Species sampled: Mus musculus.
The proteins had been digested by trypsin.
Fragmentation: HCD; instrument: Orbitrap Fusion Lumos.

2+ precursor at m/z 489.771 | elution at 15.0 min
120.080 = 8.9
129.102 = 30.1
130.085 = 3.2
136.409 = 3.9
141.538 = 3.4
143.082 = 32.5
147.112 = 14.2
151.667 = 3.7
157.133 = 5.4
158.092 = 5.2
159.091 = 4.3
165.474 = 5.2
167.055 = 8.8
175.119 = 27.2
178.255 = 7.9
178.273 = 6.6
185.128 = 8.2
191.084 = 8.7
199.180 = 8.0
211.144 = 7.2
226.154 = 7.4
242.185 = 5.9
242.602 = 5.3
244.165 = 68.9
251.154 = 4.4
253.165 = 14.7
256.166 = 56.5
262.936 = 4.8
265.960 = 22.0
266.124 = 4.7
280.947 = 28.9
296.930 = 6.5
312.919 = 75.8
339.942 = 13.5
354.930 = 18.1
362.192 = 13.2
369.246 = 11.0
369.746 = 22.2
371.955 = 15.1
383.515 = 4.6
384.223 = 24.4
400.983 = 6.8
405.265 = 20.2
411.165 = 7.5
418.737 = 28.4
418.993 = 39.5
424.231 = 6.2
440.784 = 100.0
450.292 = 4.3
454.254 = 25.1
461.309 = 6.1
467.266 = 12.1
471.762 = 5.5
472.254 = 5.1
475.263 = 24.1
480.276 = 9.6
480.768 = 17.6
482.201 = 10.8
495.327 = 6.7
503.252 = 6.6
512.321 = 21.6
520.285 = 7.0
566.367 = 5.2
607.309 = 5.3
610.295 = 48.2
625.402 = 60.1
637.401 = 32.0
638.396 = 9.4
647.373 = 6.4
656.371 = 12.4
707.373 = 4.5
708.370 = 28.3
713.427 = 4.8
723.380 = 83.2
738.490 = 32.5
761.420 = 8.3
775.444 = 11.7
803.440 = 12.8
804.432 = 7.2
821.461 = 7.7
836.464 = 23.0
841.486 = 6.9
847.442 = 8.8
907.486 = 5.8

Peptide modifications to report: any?
Yes, modified as follows: phosphorylation on S7.

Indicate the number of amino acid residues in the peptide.
9 residues in total.

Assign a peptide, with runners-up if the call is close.
AAILKAS[Phospho]PK, probability 99%

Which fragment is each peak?
147.112 → y1
244.165 → y2
411.165 → y3
482.201 → y4
610.295 → y5
723.380 → y6
362.192 → y6^2
836.464 → y7
418.737 → y7^2
454.254 → y8^2
143.082 → b2
256.166 → b3
369.246 → b4
129.102 → y1-H2O
130.085 → y1-NH3
226.154 → y2-H2O
384.223 → y4-H3PO4
512.321 → y5-H3PO4
625.402 → y6-H3PO4
738.490 → y7-H3PO4
369.746 → y7-H3PO4^2
405.265 → y8-H3PO4^2
637.401 → b7-H3PO4
440.784 → precursor-H3PO4^2
480.768 → precursor-H2O^2
157.133 → int AI-CO
185.128 → int AI
242.185 → int LK